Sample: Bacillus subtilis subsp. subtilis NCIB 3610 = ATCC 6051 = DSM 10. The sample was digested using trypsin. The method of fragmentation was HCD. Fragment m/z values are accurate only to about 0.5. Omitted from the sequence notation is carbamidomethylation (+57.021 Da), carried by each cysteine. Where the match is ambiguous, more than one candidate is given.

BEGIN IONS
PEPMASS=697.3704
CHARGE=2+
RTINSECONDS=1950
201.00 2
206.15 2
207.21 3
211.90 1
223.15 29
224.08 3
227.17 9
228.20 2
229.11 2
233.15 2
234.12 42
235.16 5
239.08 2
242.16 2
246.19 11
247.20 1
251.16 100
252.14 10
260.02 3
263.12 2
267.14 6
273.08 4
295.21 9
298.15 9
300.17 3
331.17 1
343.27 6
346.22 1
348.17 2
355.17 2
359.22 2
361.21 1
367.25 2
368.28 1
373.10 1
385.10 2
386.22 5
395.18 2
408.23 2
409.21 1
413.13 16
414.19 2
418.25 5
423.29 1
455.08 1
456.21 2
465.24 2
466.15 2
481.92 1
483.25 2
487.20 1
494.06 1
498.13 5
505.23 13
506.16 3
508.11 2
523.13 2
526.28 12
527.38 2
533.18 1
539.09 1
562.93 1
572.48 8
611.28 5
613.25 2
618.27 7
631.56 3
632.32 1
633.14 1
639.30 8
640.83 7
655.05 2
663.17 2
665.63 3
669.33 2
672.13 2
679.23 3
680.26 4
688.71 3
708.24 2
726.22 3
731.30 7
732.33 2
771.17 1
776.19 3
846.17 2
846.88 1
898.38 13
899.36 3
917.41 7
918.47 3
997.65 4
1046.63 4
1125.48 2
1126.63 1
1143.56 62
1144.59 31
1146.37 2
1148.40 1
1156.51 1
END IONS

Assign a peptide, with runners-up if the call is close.
LHPEADLISGDVK
Assignment confidence: high, 99%

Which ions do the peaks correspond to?
* 223.15 = a2
* 246.19 = y2
* 251.16 = b2
* 343.27 = y3-H2O
* 418.25 = y4
* 505.23 = y5
* 506.16 = y5 13C
* 572.48 = y11++
* 618.27 = y6
* 640.83 = y12++
* 663.17 = b6
* 917.41 = y9
* 918.47 = y9 13C
* 1046.63 = y10
* 1143.56 = y11
* 1144.59 = y11 13C